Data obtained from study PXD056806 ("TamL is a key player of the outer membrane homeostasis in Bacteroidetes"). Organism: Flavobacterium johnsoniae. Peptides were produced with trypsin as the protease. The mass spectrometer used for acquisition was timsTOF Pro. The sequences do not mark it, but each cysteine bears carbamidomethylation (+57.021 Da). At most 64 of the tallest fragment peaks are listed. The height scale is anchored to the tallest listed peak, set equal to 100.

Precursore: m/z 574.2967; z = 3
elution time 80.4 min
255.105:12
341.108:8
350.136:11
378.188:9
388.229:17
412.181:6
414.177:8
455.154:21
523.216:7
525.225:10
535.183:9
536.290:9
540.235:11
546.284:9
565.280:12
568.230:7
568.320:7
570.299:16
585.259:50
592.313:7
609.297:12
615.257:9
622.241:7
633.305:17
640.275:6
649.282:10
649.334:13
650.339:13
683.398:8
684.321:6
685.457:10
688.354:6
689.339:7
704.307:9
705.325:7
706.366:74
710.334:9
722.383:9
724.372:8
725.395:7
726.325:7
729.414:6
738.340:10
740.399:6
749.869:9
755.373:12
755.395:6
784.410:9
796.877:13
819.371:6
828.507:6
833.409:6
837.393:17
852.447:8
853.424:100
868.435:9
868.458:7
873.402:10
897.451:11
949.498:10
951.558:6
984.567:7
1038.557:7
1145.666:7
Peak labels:
- 388.229: y3
- 455.154: b4-17
- 568.230: b5-17
- 585.259: b5
- 649.334: y5
- 684.321: b6
- 689.339: y6-17
- 706.366: y6
- 738.340: b7-17
- 755.373: b7
- 853.424: y7
- 868.458: b8
- 949.498: y8-17
Call: NNNELVAIFGNFVNR (99%)
Modifications: none; Error: -0.6 ppm; Matched intensity: 42%; Protein's organism: Flavobacterium johnsoniae; Precursor neutral mass: 1719.868 Da; Residues the ladder does not order: N1-L5, N11-F12, V13-R15